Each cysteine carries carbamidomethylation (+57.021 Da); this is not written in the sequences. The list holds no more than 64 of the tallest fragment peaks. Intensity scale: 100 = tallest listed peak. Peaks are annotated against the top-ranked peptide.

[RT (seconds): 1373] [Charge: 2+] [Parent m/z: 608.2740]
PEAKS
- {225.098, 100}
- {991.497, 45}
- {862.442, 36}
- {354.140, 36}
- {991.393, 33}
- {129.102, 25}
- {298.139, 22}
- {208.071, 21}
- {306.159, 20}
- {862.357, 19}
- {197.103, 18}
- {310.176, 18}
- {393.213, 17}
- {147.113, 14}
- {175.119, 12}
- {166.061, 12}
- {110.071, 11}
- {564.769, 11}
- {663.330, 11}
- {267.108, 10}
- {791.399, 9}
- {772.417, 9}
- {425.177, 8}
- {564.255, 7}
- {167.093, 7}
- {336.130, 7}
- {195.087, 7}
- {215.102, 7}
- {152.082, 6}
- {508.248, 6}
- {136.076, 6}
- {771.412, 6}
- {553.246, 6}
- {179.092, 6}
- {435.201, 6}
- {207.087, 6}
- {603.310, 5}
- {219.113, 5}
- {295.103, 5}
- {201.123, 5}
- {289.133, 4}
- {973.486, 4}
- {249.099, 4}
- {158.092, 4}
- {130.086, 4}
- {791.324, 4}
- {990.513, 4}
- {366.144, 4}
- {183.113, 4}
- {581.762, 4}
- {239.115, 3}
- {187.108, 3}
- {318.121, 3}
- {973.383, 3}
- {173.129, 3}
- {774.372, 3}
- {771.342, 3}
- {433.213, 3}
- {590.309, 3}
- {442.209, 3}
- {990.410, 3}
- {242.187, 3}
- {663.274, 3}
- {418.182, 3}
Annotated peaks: 175.119: y1 +R; 306.159: y2 +M; 435.201: y3 +E; 225.098: b2 +SH; 354.140: b3 +E; 425.177: b4 +A; 158.092: y1-NH3; 289.133: y2-NH3; 207.087: b2-H2O; 336.130: b3-H2O; 197.103: a2; 110.071: immonium H
Candidate: SHEAQVQ[Deamidated]EMR (0.98)
Calculated monoisotopic mass: 1214.5350 Da
Error: -1.3 ppm
Intensity explained: 33%
Cleavages seen: 6 of 9
Protein match: Myosin-11 (MYH11, P35749)
Residues: 1189-1198
Protein's organism: Homo sapiens
Observed mass: 1214.533 Da
Residues the ladder does not order: S1-H2, Q5-Q7

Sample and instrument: The specimen is from Homo sapiens. Conditions of this sample: clinical group: histologically normal; time: adult; material: colon; extract: SDS-PAGE gel protein fractionation; method: gel fractionation, LTQ Orbitrap Elite; fraction: 05. Digested with trypsin. Precursors were fragmented using HCD.